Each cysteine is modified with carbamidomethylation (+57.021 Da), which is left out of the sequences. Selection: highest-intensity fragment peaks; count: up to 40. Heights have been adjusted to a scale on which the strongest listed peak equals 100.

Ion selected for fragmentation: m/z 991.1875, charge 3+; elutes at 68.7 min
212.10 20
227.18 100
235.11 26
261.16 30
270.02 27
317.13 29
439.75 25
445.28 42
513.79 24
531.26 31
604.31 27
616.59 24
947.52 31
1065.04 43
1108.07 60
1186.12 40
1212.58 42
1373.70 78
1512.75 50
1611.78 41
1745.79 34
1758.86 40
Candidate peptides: {"LIITCGVSGAIQFVAGMDHSDQIIAINK": 0.90}
Mods: only the fixed ones
Bonds covered: 5 of 27
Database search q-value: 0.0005
Protein: Electron transfer flavoprotein FAD-binding domain protein (etfA, B0MCR0)
Species: Anaerostipes caccae
Observed mass: 2970.541 Da
Order not fixed by the main ion series: I3-V7, S8-V14, A15-I24, A25-I26, N27-K28
Peak labels:
212.10 20 unassigned
227.18 100 b2
235.11 26 unassigned
261.16 30 y2
270.02 27 unassigned
317.13 29 int(CGV)
439.75 25 unassigned
445.28 42 y4
513.79 24 unassigned
531.26 31 unassigned
604.31 27 unassigned
616.59 24 unassigned
947.52 31 unassigned
1065.04 43 unassigned
1108.07 60 y21++
1186.12 40 unassigned
1212.58 42 unassigned
1373.70 78 unassigned
1512.75 50 y14
1611.78 41 unassigned
1745.79 34 unassigned
1758.86 40 unassigned

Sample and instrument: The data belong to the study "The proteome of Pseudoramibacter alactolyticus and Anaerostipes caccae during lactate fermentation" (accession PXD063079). Organisms in this study: Anaerostipes caccae and Pseudoramibacter alactolyticus. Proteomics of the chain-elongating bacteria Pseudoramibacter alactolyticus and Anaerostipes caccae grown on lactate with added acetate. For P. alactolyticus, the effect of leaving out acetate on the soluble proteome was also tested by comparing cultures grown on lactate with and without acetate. Conditions of this sample: material: cells; time: mid-exponential phase. Proteins were proteolysed with trypsin. Data were collected with HCD fragmentation on Q Exactive.